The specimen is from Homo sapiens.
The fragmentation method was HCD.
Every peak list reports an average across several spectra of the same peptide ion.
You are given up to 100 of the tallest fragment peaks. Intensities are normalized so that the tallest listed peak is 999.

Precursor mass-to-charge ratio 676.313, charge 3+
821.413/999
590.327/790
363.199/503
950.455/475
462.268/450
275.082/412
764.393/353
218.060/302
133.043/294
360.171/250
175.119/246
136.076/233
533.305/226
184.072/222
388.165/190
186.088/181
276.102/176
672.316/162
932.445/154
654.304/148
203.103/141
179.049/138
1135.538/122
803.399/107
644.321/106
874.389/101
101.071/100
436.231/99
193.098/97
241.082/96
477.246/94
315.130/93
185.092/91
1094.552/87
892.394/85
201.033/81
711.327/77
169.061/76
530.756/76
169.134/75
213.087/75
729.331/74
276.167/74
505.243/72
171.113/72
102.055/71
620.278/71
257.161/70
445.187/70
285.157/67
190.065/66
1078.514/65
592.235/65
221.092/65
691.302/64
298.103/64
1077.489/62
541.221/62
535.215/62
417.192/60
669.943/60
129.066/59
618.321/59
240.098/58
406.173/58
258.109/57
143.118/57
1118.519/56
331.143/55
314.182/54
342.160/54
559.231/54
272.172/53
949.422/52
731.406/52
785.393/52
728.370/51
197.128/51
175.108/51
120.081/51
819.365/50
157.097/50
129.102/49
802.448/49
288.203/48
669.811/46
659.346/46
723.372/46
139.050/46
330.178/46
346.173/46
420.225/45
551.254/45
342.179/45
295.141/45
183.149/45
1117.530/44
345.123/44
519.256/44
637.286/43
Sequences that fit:
* GC[+57.0215]GIGGGIGYGQEGSSGAVSTR: 99%
Formula: C81H131N27O32S; Intensity explained: 73%; Bonds covered: 18 of 21; Stretches of unproven order: G1-C2
Marked peaks:
175.119,y1
276.167,y2
363.199,y3
462.268,y4
533.305,y5
590.327,y6
764.393,y8
821.413,y9
950.455,y10
1078.514,y11
1135.538,y12
218.060,b2
275.082,b3
388.165,b4
445.187,b5
559.231,b7
672.316,b8
729.331,b9
892.394,b10
949.422,b11
1077.489,b12
346.173,y3-NH3
659.346,y7-H2O
330.178,y7-H2O++
803.399,y9-H2O
932.445,y10-H2O
530.756,y11-H2O++
1117.530,y12-H2O
1118.519,y12-NH3
541.221,b7-H2O
654.304,b8-H2O
711.327,b9-H2O
874.389,b10-H2O
190.065,a2
360.171,a4
417.192,a5
644.321,a8
129.066,int GA
143.118,int GI-CO
171.113,int GI
186.088,int GQ
193.098,int GY-CO
221.092,int GY
240.098,int QE-H2O
258.109,int QE
285.157,int GIGG
315.130,int GQE
331.143,int C[+57.0215]GI
406.173,int GYGQ
101.071,imm Q
102.055,imm E
133.043,imm C(cam)
136.076,imm Y